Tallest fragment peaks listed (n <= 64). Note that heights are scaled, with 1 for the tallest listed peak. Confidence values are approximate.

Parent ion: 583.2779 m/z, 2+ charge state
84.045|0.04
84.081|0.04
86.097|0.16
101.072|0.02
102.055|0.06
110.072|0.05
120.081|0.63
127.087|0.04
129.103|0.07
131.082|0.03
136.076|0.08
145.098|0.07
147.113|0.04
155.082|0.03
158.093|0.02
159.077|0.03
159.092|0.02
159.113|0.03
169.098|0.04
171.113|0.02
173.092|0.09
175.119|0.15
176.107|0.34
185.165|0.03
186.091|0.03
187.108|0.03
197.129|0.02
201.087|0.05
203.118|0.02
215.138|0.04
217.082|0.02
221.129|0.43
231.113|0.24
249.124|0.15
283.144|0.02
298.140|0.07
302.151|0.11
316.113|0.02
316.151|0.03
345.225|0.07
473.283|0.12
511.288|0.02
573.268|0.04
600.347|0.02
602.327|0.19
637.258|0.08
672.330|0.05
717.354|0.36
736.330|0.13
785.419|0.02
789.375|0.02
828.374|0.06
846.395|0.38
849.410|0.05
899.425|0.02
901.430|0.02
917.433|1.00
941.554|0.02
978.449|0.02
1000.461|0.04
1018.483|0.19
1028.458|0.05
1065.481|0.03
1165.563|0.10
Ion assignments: y1 (175.119) | y3 (345.225) | y4 (473.283) | y5 (602.327) | y6 (717.354) | y7 (846.395) | y8 (917.433) | y9 (1018.483) | b2 (249.124) | y1-NH3 (158.093) | y8-H2O (899.425) | b2-H2O (231.113) | b3-H2O (302.151) | a2 (221.129) | internal-TA-CO (145.098) | internal-TA-H2O (155.082) | internal-GL (171.113) | internal-TA (173.092) | internal-AE (201.087) | internal-AED (316.113) | imm(E-H2O) (84.045) | imm(L/I) (86.097) | imm(Q) (101.072) | imm(E) (102.055) | imm(F) (120.081)
Suggested sequence: FTAEDEQGLR (very strong)
Molecular formula: C49H76N14O19
Precursor mass error: +0.1 ppm
Bond coverage: 8 of 9
Observed mass: 1164.541 Da
Stretches of unproven order: G8-L9

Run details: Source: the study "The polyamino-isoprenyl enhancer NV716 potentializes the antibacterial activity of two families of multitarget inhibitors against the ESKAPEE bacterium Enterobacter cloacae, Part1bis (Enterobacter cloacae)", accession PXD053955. The sample was taken from Enterobacter cloacae. The study tests whether the membrane-permeabilizing enhancer NV716 lets oxadiazolone (OX) and cyclipostin/cyclophostin (CyC) inhibitors act on Enterobacter cloacae. It identifies their protein targets by click-chemistry activity-based protein profiling. Cultures were treated with alkyne probes iBPyneOX or CyC32yne plus NV716, or DMSO plus NV716 as the control. Biotin-clicked proteins were enriched on streptavidin and compared by label-free quantification. Proteins were proteolysed with trypsin. Run on Q Exactive Plus. Note that fragments of known charge are reported as if singly charged.